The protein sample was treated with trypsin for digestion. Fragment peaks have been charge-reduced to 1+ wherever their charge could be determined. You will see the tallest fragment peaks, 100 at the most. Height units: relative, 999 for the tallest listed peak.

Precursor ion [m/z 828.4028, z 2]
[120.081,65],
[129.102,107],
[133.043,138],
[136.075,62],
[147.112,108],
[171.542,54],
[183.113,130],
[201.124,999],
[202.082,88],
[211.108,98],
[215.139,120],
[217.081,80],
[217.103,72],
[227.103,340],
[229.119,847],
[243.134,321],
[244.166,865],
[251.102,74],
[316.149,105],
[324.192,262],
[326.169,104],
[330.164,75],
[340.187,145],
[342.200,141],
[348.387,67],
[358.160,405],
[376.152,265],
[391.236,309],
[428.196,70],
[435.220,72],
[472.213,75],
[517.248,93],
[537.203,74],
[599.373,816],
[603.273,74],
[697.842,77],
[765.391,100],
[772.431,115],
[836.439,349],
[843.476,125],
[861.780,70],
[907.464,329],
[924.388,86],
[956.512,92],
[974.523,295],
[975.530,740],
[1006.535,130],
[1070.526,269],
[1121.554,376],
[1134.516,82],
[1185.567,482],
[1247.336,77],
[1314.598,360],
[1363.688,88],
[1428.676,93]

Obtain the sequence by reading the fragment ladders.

Given a precursor m/z of 828.4028 and a charge of 2+, the neutral mass equals 1654.791 Da.

We read the y series from the C-terminus, starting from water plus a proton (19.018):
y1 147.112: +128.094 = K
y2 244.166: +97.054 = P
y3 391.236: +147.070 = F
y? 765.391: +374.155 = a gap of unknown composition
y? 836.439: +71.048 = A
y? 907.464: +71.025 = A
y? 1070.526: +163.062 = Y
y? 1185.567: +115.041 = D
y? 1314.598: +129.031 = E
Mass difference, last y ion to MH+: 341.20 = a gap of unknown composition

b ions read from the N-terminal end; the starting point is a proton (1.007):
b2 229.119: +228.112 = a gap that fits D + L/I, or E + V, or M + P (order open)
b3 342.200: +113.081 = L/I

Result: [228.112]LEDYAA[374.155]FPK, incomplete where a mass is shown. L is written for L/I.

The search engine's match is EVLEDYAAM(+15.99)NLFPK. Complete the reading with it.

The gap of 228.112 is EV, calculated 228.111.
The gap of 374.155 is M(+15.99)NL, calculated 374.162.
Whole peptide: calculated 1654.791 Da, measured 1654.791.

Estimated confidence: highly likely
Lower-ranked matches: EVLEDYASMNLFPK (less likely)
Fragment matches, taking the likeliest candidate:
- 120.081: F immonium
- 129.102: y1-H2O
- 136.075: Y immonium
- 147.112: y1
- 201.124: a2
- 211.108: b2-H2O
- 215.139: int LE-CO
- 229.119: b2
- 243.134: int LE
- 244.166: y2
- 324.192: b3-H2O
- 342.200: b3
- 358.160: int LED
- 391.236: y3
- 765.391: y6
- 772.431: y7-CH4SO
- 836.439: y7
- 843.476: y8-CH4SO
- 907.464: y8
- 1006.535: y9-CH4SO
- 1070.526: y9
- 1121.554: y10-CH4SO
- 1185.567: y10
- 1314.598: y11
- 1363.688: y12-CH4SO